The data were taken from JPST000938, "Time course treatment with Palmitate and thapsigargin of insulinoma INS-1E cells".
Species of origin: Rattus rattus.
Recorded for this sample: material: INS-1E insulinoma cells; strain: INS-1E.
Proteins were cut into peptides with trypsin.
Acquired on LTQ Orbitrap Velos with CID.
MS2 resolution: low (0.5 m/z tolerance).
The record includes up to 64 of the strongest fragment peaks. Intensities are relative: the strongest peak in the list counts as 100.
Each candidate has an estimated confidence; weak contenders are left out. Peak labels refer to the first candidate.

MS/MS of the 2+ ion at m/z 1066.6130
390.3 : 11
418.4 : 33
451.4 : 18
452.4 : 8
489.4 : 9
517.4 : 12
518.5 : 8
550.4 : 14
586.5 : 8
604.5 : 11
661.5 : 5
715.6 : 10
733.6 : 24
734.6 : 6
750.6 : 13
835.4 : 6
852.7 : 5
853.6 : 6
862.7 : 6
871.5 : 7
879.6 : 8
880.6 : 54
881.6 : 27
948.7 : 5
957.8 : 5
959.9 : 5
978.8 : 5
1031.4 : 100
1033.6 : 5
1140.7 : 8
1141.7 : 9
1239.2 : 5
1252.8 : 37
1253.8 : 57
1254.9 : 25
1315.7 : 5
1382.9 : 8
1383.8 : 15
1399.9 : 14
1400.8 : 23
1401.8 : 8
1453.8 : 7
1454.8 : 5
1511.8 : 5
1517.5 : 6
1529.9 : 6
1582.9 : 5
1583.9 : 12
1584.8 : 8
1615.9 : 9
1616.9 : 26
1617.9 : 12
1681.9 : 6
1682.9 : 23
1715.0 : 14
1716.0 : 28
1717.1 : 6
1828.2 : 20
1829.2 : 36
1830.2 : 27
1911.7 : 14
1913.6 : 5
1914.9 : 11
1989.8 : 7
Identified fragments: y(1)+ +K[iTRAQ8plex] (451.4); y(2)+ +V (550.4); y(4)+ +AE (750.6); y(5)+ +E (879.6); y(8)+ +PYI (1252.8); y(9)+ +F (1399.9); y(11)+ +SE (1615.9); y(12)+ +V (1715.0); b(1)+ +[iTRAQ8plex]-L (418.4); b(2)+ +V (517.4); b(3)+ +S (604.5); b(4)+ +E (733.6); b(5)+ +F (880.6); b(7)+ +PY (1140.7); b(8)+ +I (1253.8); b(9)+ +E (1382.9); b(10)+ +A (1453.8); b(11)+ +E (1582.9); b(12)+ +V (1681.9); y(3)-H2O+ (661.5); y(10)-NH3+ (1511.8); b(3)-H2O+ (586.5); b(4)-H2O+ (715.6); a(1)+ (390.3); a(2)+ (489.4); a(5)+ (852.7); b(4)+ M+1 (734.6); b(5)+ M+1 (881.6); b(8)+ M+1 (1254.9); b(10)+ M+1 (1454.8)
First choice: [iTRAQ8plex]-LVSEFPYIEAEVK[iTRAQ8plex] - very likely, 90%
Monoisotopic mass: 2131.2026 Da
Error: +4.1 ppm
Intensity explained: 49%
Bonds covered: 11 of 12
Protein: Glycerol-3-phosphate dehydrogenase, mitochondrial (Gpd2, P35571)
Measured neutral mass: 2131.211 Da
Residues whose order the peaks leave open: P6-Y7